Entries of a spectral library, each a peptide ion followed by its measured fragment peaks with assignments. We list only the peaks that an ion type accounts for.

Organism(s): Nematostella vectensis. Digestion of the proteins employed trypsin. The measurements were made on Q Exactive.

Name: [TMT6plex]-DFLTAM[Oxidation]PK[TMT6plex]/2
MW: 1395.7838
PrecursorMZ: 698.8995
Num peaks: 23
230.170 79 cleaved tag
317.201 9 a1
345.196 50 b1
376.275 18 y1
464.269 32 a2
473.327 100 y2
492.264 41 b2
556.364 28 y3-CH4SO
577.352 13 a3
605.348 37 b3
627.401 23 y4-CH4SO
678.400 8 a4
688.384 8 b4-H2O
706.395 30 b4
728.448 30 y5-CH4SO
749.438 7 a5
759.422 10 b5-H2O
777.431 43 b5
792.446 6 y5
841.532 13 y6-CH4SO
860.468 38 b6-CH4SO
924.467 10 b6
988.599 13 y7-CH4SO
Assignment confidence: very strong